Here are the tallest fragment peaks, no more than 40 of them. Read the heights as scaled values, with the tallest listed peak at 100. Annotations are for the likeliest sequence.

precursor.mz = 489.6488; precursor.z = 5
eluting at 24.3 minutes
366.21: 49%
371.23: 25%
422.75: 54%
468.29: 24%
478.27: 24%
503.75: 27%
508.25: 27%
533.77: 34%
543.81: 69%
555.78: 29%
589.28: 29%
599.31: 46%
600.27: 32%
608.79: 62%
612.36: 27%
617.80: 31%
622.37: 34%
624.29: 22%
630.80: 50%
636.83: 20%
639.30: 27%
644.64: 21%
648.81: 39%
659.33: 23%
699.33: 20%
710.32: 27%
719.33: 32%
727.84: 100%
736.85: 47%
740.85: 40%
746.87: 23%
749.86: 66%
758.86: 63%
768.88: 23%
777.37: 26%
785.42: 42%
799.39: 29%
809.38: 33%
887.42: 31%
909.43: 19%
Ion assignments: 366.21 [y6 2+]; 422.75 [y7 2+ +L]; 543.81 [y10 2+ +GGQ]; 371.23 [b4]; 468.29 [b5 +P]; 622.37 [b7 +PG]; 785.42 [b8 +Y]; 612.36 [y5-H2O]; 478.27 [y8-NH3 2+]
Peptide candidates:
1. LIGSPPGYVGYTEGGQLTEAVRR with an aluminium ion in place of three protons (+23.958 Da) (unlocalised) - 0.40
2. something unlisted - 0.60
Neutral mass: 2443.208 Da

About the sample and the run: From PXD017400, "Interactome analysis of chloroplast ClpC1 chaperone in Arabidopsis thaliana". The sample comes from Arabidopsis thaliana. Recorded for this sample: material: rosette leaf, StrepTactin affinity eluate. The protease here was trypsin. Mass spectrometer used: Q Exactive.